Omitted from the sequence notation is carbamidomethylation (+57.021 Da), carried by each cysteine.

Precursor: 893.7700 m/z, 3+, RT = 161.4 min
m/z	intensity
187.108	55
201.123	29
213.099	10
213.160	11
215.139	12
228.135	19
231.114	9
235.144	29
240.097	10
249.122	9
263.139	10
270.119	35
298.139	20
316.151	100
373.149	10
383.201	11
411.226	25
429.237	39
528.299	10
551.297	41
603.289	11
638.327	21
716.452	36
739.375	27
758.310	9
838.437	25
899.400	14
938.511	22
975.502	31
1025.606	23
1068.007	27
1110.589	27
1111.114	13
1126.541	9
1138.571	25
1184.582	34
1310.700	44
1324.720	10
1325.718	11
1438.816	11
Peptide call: SVELVQQVDEDDAIYHVTSPALGGH (prob. 99%)
Chemical formula: C116H179N31O42 | Error: +2.2 ppm | Protein: Acyl-coenzyme A thioesterase 11 (ACOT11, Q8WXI4) | Protein positions: 458-482 | Organism: Homo sapiens | Precursor neutral mass: 2678.288 Da | Order taken from the database: S1-V2, Q6-I14, P20-A21, G24-H25
Fragment matches:
mz,ion
187.108,b2
201.123,internal-VT
213.099,y2
213.160,internal-LV
228.135,internal-VQ
270.119,y3
298.139,b3-18
316.151,b3
383.201,y4
411.226,b4-18
429.237,b4
528.299,b5
551.297,y6
638.327,y7
739.375,y8
838.437,y9
975.502,y10
1068.007,y20-17^2+
1138.571,y11

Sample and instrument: Source species: Homo sapiens. Recorded for this sample: material: colon mucosa biopsy (sigmoid); clinical group: healthy control; method: nanoLC C18, Q Exactive Plus, positive DDA, label-free. Dissociation method: HCD.